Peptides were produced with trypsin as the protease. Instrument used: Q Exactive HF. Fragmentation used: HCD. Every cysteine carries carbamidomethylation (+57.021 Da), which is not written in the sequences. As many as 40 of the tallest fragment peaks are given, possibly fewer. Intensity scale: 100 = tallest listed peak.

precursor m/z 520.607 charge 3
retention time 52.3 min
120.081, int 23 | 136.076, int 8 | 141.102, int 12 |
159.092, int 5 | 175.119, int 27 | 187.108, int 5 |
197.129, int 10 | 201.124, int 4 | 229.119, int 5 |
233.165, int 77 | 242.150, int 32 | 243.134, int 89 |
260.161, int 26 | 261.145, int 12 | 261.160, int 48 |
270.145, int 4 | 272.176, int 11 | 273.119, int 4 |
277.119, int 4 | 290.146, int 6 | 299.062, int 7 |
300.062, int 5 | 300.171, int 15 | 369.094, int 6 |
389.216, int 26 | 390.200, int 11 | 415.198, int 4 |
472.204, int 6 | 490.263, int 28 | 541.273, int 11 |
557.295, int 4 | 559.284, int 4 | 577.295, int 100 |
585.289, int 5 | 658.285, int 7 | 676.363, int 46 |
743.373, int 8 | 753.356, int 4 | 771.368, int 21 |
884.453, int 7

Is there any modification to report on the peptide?
No modification to report.

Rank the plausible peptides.
IWLDEGGIVSTVDR, 0.99

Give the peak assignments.
159.09 = imm W, 175.12 = y1, 187.11 = internal VS, 201.12 = internal TV, 229.12 = internal LD, 272.18 = a2, 273.12 = y2-NH3, 290.15 = y2, 300.17 = b2, 389.22 = y3, 415.20 = internal WLD, 490.26 = y4, 559.28 = y5-H2O, 577.30 = y5, 676.36 = y6, 743.37 = a7, 753.36 = b7-H2O, 771.37 = b7, 884.45 = b8